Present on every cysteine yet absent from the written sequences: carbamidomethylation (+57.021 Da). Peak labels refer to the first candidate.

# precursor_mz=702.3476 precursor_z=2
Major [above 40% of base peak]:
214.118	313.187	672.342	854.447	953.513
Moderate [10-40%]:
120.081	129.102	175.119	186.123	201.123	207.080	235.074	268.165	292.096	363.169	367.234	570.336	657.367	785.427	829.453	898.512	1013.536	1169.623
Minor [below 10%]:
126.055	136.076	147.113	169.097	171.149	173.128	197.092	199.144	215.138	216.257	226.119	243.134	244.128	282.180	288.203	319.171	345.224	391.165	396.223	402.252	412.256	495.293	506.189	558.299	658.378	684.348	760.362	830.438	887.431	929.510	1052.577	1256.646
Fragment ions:
785.427  y7
1013.536  y9
657.367  y6
235.074  b2
175.119  y1
570.336  y5
898.512  y8
292.096  b3
1169.623  y11
363.169  a4
207.080  a2
396.223  internal PQGL
391.165  b4
506.189  b5
345.224  y3
1256.646  y12
244.128  internal SGV
288.203  y2
226.119  internal SGV-18
Match: M[Oxidation]SGVDLQSPQGLR
Assignment confidence: 0.99
Mods: oxidation on M1
Theoretical neutral mass: 1402.6875 Da
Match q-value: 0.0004
Stretches of unproven order: P9-Q10

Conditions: The peptides come from proteins digested with trypsin. The instrument used was Q Exactive HF.